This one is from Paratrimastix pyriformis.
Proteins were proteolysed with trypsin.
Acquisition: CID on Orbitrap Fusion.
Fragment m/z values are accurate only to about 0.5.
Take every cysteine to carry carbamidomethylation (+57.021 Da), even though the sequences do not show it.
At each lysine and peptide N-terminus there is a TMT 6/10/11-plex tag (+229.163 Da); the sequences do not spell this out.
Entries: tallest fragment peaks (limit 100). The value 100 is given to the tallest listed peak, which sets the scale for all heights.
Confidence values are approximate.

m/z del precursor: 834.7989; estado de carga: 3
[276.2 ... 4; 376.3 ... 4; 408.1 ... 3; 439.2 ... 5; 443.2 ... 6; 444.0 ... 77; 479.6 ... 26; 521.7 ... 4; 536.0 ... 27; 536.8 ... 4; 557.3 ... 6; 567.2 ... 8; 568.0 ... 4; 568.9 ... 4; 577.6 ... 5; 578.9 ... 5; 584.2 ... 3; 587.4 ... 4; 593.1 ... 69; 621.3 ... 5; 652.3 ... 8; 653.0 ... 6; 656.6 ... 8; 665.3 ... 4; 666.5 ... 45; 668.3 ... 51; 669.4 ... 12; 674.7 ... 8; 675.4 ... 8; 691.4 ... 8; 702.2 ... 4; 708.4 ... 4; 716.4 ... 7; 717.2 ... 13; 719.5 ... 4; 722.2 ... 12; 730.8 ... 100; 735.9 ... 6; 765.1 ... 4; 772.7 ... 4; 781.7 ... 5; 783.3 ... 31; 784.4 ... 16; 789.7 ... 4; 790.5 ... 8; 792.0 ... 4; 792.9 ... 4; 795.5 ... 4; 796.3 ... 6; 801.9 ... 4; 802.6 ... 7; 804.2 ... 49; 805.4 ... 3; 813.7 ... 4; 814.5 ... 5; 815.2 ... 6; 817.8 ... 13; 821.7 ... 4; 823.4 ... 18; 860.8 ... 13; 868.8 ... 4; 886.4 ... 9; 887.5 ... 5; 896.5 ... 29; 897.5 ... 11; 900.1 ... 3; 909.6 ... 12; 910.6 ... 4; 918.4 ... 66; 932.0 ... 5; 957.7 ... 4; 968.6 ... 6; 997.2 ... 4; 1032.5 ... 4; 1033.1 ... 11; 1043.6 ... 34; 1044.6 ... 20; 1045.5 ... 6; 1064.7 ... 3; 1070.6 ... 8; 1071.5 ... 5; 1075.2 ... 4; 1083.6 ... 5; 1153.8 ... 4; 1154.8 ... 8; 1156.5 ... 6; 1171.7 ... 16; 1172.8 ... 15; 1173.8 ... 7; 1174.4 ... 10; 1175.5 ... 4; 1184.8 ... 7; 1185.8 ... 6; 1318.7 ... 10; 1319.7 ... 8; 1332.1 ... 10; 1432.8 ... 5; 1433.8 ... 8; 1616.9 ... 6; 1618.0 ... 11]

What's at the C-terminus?
Arginine (R)

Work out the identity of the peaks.
y3 +TYR at 439.2 | y5 +GA at 567.2 | y6 +T at 668.3 | y7 +D at 783.3 | y8 +L at 896.5 | y9 +F at 1043.6 | y10 +Q at 1171.7 | y11 +F at 1318.7 | y12 +N at 1432.8 | y12 2+ at 717.2 | y14 +AL at 1616.9 | b1 +K at 587.4 | b4 +LAD at 886.4 | b4 2+ at 444.0 | b5 +A at 957.7 | b5 2+ at 479.6 | b6 +L at 1070.6 | b6 2+ at 536.0 | b7 +N at 1184.8 | b7 2+ at 593.1 | b8 +F at 1332.1 | b8 2+ at 666.5 | b9 2+ +Q at 730.8 | b10 2+ +F at 804.2 | b11 2+ +L at 860.8 | b12 2+ +D at 918.4 | b13 2+ +T at 968.6 | b14 2+ +G at 997.2 | y6 iso1 at 669.4 | y7 iso1 at 784.4 | b4 iso1 at 887.5 | y8 iso1 at 897.5 | y9 iso1 at 1044.6 | b6 iso1 at 1071.5 | b7 iso1 at 1185.8 | y11 iso1 at 1319.7

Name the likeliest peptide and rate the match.
KLADALNFQFLDTGATYR
Est. probability: 0.99
Could also be: -